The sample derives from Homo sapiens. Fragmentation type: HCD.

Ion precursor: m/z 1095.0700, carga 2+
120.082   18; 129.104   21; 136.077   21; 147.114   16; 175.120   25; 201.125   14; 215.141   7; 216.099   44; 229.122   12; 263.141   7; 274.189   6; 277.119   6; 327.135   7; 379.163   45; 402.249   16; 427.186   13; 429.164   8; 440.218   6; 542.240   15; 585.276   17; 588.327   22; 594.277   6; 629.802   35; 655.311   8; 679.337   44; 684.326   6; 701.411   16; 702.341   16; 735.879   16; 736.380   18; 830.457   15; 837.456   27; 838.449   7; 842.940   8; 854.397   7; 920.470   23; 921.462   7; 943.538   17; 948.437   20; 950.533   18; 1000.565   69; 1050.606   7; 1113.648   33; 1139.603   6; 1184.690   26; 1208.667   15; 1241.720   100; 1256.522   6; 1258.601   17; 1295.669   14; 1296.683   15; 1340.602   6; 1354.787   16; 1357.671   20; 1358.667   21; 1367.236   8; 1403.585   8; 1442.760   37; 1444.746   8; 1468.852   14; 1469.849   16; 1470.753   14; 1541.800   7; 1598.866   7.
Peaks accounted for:
ion	m/z
y1	175.120
y2	274.189
y3	402.249
y4	588.327
y5	701.411
y6	830.457
y7	943.538
y8	1000.565
y9	1113.648
y10	1184.690
y11	1241.720
y12	1354.787
y13	1468.852
b2	229.122
b8	948.437
b4-H2O	427.186
a2	201.125
immonium F	120.082
y13 iso1	1469.849
Best hit: DLSEFENIGAIGLELWQVR, 0.99
Monoisotopic mass: 2188.1164 Da
Mass error: +4.1 ppm
Explained intensity: 41%
Backbone bonds with an ion: 14 of 18
Taxon: Homo sapiens
Residues whose order the peaks leave open: D1-L2, S3-E6